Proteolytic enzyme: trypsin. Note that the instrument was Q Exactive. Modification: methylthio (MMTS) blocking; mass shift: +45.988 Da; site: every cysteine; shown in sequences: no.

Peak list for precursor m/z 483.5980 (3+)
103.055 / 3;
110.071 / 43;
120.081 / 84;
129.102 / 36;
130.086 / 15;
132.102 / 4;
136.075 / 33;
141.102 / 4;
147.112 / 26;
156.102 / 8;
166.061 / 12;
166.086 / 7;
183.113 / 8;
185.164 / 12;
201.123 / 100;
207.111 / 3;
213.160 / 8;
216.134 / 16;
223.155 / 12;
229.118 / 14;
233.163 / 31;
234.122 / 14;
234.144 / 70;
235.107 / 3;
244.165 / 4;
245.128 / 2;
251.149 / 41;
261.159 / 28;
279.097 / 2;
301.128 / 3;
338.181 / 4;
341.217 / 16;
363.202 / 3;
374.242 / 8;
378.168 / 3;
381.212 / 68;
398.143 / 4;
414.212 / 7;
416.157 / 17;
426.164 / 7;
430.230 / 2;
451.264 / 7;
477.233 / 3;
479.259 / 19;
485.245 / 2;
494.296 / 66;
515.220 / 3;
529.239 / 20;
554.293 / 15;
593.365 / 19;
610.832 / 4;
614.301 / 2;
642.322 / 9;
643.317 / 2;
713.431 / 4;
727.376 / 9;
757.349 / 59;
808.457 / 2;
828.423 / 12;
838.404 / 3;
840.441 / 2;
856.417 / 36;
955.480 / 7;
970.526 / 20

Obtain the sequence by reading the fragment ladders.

Precursor m/z = 483.5980, charge = 3+, neutral mass = 1447.772 Da.

y series, read from the C-terminus, starting from water plus a proton (19.018):
y1 147.112: +128.094 = K
y2 234.144: +87.032 = S
y3 381.212: +147.068 = F
y4 494.296: +113.084 = L/I
y5 593.365: +99.069 = V
y? 970.526: +377.161 = unidentified residues
The whole peptide (MH+) lies 478.25 above the last y ion, matching unidentified residues

b series, N-terminal residue first, counted from a proton (1.007):
b2 229.118: +228.111 = a gap (could be D + L/I, or E + V, or M + P, in either order)
b4 479.259: +250.141 = a gap (could be H + L/I, in either order)
b5 642.322: +163.063 = Y
b6 757.349: +115.027 = D
b7 856.417: +99.068 = V
b8 955.480: +99.063 = V

Reading, N- to C-terminus: <gap 228.111><gap 250.141>YDVVLFSK (unresolved stretches are given as masses). L is written for L/I.

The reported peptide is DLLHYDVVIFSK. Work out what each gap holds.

- DL: calculated 228.111, observed 228.111
- LH: calculated 250.143, observed 250.141
The peptide's calculated mass is 1447.771 Da.

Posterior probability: 99%
Labelled peaks:
- 110.07: immonium H
- 120.08: immonium F
- 129.10: y1-18
- 130.09: y1-17
- 136.08: immonium Y
- 147.11: y1
- 185.16: int. VI-28
- 201.12: a2
- 207.11: int. FS-28
- 213.16: int. VI
- 216.13: y2-18
- 223.16: int. LH-28
- 229.12: b2
- 233.16: int. IF-28
- 234.14: y2
- 235.11: int. FS
- 251.15: int. LH
- 261.16: int. IF
- 279.10: int. YD
- 301.13: int. HY
- 363.20: y3-18
- 381.21: y3
- 414.21: int. LHY
- 416.16: int. HYD
- 451.26: a4
- 477.23: int. YDVV
- 479.26: b4
- 494.30: y4
- 515.22: int. HYDV
- 529.24: int. LHYD
- 554.29: y9^2
- 593.37: y5
- 610.83: y10^2
- 642.32: b5
- 757.35: b6
- 828.42: a7
- 838.40: b7-18
- 856.42: b7
- 955.48: b8
- 970.53: y8